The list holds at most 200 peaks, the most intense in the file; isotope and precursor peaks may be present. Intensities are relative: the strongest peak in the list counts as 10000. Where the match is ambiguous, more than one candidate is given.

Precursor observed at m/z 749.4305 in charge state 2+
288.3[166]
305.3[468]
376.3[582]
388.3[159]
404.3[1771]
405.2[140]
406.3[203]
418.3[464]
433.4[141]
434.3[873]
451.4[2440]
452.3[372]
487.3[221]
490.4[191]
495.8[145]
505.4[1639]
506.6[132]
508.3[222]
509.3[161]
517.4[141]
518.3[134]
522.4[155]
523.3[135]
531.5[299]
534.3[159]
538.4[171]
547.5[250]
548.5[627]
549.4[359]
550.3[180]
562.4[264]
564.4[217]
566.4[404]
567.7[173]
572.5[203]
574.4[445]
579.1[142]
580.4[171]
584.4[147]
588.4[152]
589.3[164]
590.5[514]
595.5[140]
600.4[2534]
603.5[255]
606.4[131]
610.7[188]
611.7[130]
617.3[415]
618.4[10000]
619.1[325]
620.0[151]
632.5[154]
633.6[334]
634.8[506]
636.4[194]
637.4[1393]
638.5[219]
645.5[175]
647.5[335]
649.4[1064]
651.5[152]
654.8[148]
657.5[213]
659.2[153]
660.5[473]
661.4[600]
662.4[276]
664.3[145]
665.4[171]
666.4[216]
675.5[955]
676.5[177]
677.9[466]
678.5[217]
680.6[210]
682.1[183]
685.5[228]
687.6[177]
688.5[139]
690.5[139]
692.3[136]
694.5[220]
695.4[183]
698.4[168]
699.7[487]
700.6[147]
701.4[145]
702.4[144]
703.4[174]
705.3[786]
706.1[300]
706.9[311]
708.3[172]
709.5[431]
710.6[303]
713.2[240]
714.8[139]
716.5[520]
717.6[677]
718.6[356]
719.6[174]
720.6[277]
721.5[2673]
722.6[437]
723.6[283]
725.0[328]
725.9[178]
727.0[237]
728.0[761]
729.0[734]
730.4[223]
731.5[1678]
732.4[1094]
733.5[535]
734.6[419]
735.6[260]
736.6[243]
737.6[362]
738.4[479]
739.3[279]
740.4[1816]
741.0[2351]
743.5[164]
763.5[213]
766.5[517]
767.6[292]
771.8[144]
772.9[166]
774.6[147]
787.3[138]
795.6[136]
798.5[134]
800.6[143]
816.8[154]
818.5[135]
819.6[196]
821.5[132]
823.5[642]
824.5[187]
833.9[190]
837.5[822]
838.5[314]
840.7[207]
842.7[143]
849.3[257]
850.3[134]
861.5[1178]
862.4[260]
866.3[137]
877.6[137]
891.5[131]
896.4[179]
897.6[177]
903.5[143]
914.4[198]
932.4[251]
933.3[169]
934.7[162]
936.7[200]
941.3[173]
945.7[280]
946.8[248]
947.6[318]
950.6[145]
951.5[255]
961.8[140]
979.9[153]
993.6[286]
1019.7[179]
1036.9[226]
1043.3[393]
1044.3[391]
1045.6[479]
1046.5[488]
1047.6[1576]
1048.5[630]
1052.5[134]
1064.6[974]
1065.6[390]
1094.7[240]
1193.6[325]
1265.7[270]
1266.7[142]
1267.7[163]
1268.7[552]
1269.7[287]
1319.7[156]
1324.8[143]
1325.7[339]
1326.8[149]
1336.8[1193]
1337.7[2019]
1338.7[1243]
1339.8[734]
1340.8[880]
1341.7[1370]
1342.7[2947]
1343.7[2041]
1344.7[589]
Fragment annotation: 451.4 (y1 +K[TMTpro]); 566.4 (y2 +D); 823.5 (y4 +AW); 993.6 (y6 +GI); 1064.6 (y7 +A); 434.3 (b1 +[TMTpro]-E); 505.4 (b2 +A); 562.4 (b3 +G); 675.5 (b4 +I); 1047.6 (b7 +AWD); 487.3 (b2-H2O); 657.5 (b4-H2O); 406.3 (a1); 740.4 (prec-H2O 2+); 452.3 (y1 13C); 676.5 (b4 13C); 824.5 (y4 13C); 1048.5 (b7 13C); 1065.6 (y7 13C)
Putative peptide: [TMTpro]-EAGIAWDK[TMTpro] (75%); or [TMTpro]-ENIAEWK[TMTpro] (10%); or another sequence or form (15%)
The evidence is split between these peptides.
Precursor neutral mass: 1496.846 Da

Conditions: Species: Homo sapiens. The sample: strain: HEK293T; material: cultured cells; extract: AHA-labelled newly synthesized proteins, streptavidin enrichment. Digestion of the proteins employed trypsin. Instrument used: Orbitrap Fusion Lumos. Fragmentation used: CID. Low-resolution MS/MS; allow 0.5 m/z on fragment masses.